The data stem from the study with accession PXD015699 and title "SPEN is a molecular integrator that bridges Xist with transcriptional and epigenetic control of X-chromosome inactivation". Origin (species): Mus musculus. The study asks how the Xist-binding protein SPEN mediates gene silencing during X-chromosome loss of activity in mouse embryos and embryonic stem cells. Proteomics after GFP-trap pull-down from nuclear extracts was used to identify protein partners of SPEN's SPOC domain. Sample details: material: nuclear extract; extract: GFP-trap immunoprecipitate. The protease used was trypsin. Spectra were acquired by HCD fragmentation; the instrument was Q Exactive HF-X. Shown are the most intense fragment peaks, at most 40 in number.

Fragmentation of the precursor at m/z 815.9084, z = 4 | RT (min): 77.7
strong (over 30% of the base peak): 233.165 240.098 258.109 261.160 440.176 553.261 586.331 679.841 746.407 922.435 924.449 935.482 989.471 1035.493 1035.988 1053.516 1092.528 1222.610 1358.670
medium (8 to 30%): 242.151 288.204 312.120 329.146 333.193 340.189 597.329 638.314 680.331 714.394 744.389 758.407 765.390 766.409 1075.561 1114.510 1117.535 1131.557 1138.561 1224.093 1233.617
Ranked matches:
#1 EAEQLVFPLEKEPSSFAPMEHVFREWK 60%
Neutral mass: 3259.604 Da
Labelled peaks: 924.449 (y15 2+) | 440.176 (b4-H2O) | 1222.610 (y20 2+) | 553.261 (b5-H2O) | 1358.670 (y10) | 679.841 (y10 2+) | 597.329 (int PLEKE) | 312.120 (b3-H2O) | 329.146 (int AEQ) | 1117.535 (y18 2+) | 340.189 (int PLE) | 333.193 (y2)